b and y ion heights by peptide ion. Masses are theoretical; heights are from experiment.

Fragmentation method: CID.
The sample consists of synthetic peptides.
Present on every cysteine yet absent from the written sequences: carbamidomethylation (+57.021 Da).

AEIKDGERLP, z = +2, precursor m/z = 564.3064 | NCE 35
peak_mz = 201.087, I = 10, id = b2; peak_mz = 229.155, I = 4, id = y2;
peak_mz = 279.150, I = 1, id = b5^2; peak_mz = 286.164, I = 4, id = y5^2;
peak_mz = 307.661, I = 2, id = b6^2; peak_mz = 314.171, I = 10, id = b3;
peak_mz = 372.182, I = 4, id = b7^2; peak_mz = 385.256, I = 14, id = y3;
peak_mz = 407.725, I = 22, id = y7^2; peak_mz = 442.266, I = 10, id = b4;
peak_mz = 450.233, I = 13, id = b8^2; peak_mz = 464.267, I = 100, id = y8^2;
peak_mz = 506.775, I = 43, id = b9^2; peak_mz = 514.298, I = 15, id = y4;
peak_mz = 528.788, I = 7, id = y9^2; peak_mz = 557.293, I = 23, id = b5;
peak_mz = 571.320, I = 35, id = y5; peak_mz = 614.314, I = 2, id = b6;
peak_mz = 686.347, I = 79, id = y6; peak_mz = 743.357, I = 2, id = b7;
peak_mz = 814.442, I = 42, id = y7; peak_mz = 899.458, I = 1, id = b8;
peak_mz = 927.526, I = 3, id = y8; peak_mz = 1012.542, I = 11, id = b9

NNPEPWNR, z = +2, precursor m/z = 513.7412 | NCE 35
peak_mz = 175.119, I = 1, id = y1; peak_mz = 229.093, I = 29, id = b2;
peak_mz = 286.651, I = 1, id = y4^2; peak_mz = 289.162, I = 2, id = y2;
peak_mz = 326.146, I = 2, id = b3; peak_mz = 351.172, I = 1, id = y5^2;
peak_mz = 399.698, I = 37, id = y6^2; peak_mz = 455.188, I = 8, id = b4;
peak_mz = 456.720, I = 7, id = y7^2; peak_mz = 475.241, I = 2, id = y3;
peak_mz = 552.241, I = 1, id = b5; peak_mz = 572.294, I = 28, id = y4;
peak_mz = 701.337, I = 3, id = y5; peak_mz = 738.321, I = 1, id = b6;
peak_mz = 798.389, I = 100, id = y6; peak_mz = 852.363, I = 1, id = b7;
peak_mz = 912.432, I = 1, id = y7

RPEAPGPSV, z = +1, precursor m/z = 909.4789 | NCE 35
peak_mz = 254.161, I = 4, id = b2; peak_mz = 302.171, I = 5, id = y3;
peak_mz = 359.193, I = 3, id = y4; peak_mz = 383.204, I = 41, id = b3;
peak_mz = 454.241, I = 35, id = b4; peak_mz = 456.245, I = 39, id = y5;
peak_mz = 527.282, I = 16, id = y6; peak_mz = 551.294, I = 3, id = b5;
peak_mz = 608.315, I = 100, id = b6; peak_mz = 705.368, I = 11, id = b7;
peak_mz = 753.378, I = 16, id = y8; peak_mz = 792.400, I = 78, id = b8

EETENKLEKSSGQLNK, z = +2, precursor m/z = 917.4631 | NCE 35
peak_mz = 261.156, I = 3, id = y2; peak_mz = 360.140, I = 3, id = b3;
peak_mz = 374.240, I = 9, id = y3; peak_mz = 489.183, I = 2, id = b4;
peak_mz = 502.298, I = 2, id = y4; peak_mz = 551.275, I = 3, id = b9^2;
peak_mz = 552.306, I = 1, id = y10^2; peak_mz = 559.320, I = 15, id = y5;
peak_mz = 603.226, I = 6, id = b5; peak_mz = 616.354, I = 3, id = y11^2;
peak_mz = 646.352, I = 31, id = y6; peak_mz = 666.818, I = 3, id = b12^2;
peak_mz = 673.375, I = 27, id = y12^2; peak_mz = 731.321, I = 11, id = b6;
peak_mz = 733.384, I = 85, id = y7; peak_mz = 737.897, I = 7, id = y13^2;
peak_mz = 787.389, I = 3, id = b14^2; peak_mz = 788.420, I = 74, id = y14^2;
peak_mz = 844.405, I = 100, id = b7; peak_mz = 844.410, I = 100, id = b15^2;
peak_mz = 861.479, I = 69, id = y8; peak_mz = 973.447, I = 45, id = b8;
peak_mz = 990.521, I = 51, id = y9; peak_mz = 1101.542, I = 23, id = b9;
peak_mz = 1103.605, I = 73, id = y10; peak_mz = 1188.574, I = 6, id = b10;
peak_mz = 1231.700, I = 17, id = y11; peak_mz = 1275.606, I = 10, id = b11;
peak_mz = 1332.628, I = 5, id = b12; peak_mz = 1345.743, I = 15, id = y12;
peak_mz = 1460.686, I = 12, id = b13; peak_mz = 1474.786, I = 1, id = y13;
peak_mz = 1573.770, I = 14, id = b14; peak_mz = 1575.834, I = 1, id = y14;
peak_mz = 1687.813, I = 2, id = b15

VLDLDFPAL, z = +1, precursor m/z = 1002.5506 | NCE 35
peak_mz = 300.192, I = 4, id = y3; peak_mz = 328.187, I = 2, id = b3;
peak_mz = 441.271, I = 1, id = b4; peak_mz = 447.260, I = 16, id = y4;
peak_mz = 556.298, I = 5, id = b5; peak_mz = 562.287, I = 6, id = y5;
peak_mz = 675.371, I = 13, id = y6; peak_mz = 703.366, I = 100, id = b6;
peak_mz = 790.398, I = 3, id = y7; peak_mz = 800.419, I = 7, id = b7;
peak_mz = 871.456, I = 33, id = b8; peak_mz = 903.482, I = 1, id = y8